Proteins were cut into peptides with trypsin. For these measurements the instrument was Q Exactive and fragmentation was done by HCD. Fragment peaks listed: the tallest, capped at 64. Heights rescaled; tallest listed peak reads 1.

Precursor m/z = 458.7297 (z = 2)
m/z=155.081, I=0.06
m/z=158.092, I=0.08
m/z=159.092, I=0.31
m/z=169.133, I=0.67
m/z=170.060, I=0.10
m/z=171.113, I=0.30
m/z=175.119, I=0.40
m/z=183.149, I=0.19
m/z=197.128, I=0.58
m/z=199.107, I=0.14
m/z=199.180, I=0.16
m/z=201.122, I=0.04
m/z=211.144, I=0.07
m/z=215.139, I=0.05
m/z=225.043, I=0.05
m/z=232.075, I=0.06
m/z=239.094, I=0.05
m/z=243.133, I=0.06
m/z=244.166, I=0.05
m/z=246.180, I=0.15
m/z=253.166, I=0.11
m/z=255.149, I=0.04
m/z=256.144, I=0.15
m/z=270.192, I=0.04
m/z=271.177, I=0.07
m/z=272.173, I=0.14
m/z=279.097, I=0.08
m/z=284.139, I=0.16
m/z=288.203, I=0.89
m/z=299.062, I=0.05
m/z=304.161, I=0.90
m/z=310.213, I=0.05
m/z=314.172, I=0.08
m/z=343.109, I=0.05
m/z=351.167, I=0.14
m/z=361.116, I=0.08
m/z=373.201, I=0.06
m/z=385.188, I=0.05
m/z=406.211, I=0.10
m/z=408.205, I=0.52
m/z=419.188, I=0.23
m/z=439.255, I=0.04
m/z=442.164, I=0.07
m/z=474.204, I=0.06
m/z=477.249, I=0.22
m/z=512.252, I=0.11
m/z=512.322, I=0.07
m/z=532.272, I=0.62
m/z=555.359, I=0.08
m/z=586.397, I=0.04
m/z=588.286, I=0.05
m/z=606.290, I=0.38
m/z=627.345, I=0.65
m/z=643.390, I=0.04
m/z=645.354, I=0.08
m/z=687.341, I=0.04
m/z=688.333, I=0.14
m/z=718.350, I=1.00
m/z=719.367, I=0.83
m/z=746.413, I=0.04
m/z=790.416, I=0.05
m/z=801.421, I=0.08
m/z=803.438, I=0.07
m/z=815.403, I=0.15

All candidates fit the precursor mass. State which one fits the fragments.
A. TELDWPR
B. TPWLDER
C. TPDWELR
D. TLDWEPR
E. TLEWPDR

Choice B (TPWLDER). b and y ion matches: 4 for A, 9 for B, 6 for C, 5 for D and 4 for E.

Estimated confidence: confident
Peak assignments: 718.350 = y5, 304.161 = y2, 532.272 = y4, 408.205 = y6++, 175.119 = y1, 159.092 = imm W, 171.113 = a2, 419.188 = y3, 815.403 = y6, 199.107 = b2, 351.167 = y5-NH3++, 512.252 = int. PWLD, 158.092 = y1-NH3, 385.188 = b3